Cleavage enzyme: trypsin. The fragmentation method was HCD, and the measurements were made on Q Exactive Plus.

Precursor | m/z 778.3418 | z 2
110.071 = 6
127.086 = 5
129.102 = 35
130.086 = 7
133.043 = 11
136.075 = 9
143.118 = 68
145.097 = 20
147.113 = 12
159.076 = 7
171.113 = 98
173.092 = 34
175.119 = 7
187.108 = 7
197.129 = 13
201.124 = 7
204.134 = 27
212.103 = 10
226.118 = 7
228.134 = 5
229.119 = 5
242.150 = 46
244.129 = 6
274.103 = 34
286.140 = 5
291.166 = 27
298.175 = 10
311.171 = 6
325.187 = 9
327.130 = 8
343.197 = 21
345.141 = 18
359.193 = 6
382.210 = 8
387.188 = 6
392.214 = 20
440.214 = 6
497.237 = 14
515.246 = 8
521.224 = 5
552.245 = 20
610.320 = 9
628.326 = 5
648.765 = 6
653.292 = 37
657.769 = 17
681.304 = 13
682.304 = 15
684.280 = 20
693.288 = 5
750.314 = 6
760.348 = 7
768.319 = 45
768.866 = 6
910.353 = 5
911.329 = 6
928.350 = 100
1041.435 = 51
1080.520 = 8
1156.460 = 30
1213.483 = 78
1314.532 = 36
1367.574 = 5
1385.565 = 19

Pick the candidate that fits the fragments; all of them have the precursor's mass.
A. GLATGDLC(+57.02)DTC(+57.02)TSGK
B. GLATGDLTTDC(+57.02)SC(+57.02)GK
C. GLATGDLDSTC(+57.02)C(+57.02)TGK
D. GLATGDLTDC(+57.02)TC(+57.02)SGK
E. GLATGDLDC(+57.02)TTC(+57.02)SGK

Choice A (GLATGDLC(+57.02)DTC(+57.02)TSGK).

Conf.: 0.99
Annotated peaks: 129.10 is y1-18 | 130.09 is y1-17 | 133.04 is Imm-C(cam) | 143.12 is a2 | 145.10 is int(AT-28) | 147.11 is y1 | 159.08 is int(TG) | 171.11 is b2 | 173.09 is int(AT) | 187.11 is y2-17 | 201.12 is int(DL-28) | 204.13 is y2 | 229.12 is int(DL) | 242.15 is b3 | 274.10 is int(TGD) | 286.14 is int(GDL) | 291.17 is y3 | 325.19 is b4-18 | 343.20 is b4 | 345.14 is int(ATGD) | 382.21 is b5-18 | 387.19 is int(TGDL) | 392.21 is y4 | 497.24 is b6-18 | 515.25 is b6 | 521.22 is y9(2+) | 552.25 is y5 | 610.32 is b7-18 | 628.33 is b7 | 648.77 is y12-18(2+) | 653.29 is y6 | 657.77 is y12(2+) | 684.28 is y13-18(2+) | 693.29 is y13(2+) | 750.31 is y7-18 | 768.32 is y7 | 911.33 is y8-17 | 928.35 is y8 | 1041.44 is y9 | 1156.46 is y10 | 1213.48 is y11 | 1314.53 is y12 | 1385.57 is y13